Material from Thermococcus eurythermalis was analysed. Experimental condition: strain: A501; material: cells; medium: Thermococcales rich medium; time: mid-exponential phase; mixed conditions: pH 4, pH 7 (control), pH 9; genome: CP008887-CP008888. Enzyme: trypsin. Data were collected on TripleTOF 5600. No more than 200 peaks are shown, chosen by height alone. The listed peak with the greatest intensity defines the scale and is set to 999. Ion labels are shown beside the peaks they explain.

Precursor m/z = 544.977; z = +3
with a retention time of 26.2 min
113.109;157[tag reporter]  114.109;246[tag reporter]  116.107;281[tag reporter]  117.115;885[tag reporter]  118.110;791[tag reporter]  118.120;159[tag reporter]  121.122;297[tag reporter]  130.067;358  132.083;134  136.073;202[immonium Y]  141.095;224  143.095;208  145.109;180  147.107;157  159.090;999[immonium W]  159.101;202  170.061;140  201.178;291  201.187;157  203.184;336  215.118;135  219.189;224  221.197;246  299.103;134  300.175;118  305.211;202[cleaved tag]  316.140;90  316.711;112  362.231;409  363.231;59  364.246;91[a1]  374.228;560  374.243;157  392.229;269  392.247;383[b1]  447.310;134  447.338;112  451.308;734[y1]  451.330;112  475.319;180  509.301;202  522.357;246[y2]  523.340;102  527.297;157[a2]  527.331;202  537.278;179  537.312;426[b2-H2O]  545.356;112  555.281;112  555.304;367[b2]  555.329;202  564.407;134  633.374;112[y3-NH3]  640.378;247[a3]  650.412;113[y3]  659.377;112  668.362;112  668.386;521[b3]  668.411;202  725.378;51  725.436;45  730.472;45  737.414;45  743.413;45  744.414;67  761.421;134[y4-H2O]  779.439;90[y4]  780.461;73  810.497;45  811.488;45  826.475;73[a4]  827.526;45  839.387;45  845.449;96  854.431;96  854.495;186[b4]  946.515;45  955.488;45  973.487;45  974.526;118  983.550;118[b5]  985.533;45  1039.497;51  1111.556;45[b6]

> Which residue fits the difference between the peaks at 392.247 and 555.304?
Between the peaks lies a gap of 163.057, matching tyrosine (Y), for which the residue mass is 163.063.

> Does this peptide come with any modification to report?
Yes. What should be reported: an iTRAQ 8-plex tag on the N-terminus and an iTRAQ 8-plex tag on K8.

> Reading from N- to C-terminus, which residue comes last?
Residue: lysine (K).

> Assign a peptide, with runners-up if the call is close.
(+304.21)-SYLWEQAK(+304.21) - confident

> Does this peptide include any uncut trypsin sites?
None.

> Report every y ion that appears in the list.
y1, y2, y3 and y4.

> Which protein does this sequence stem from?
ABC transporter ATP-binding protein (TEU_09495, A0A097QVP4), residues 260 to 267.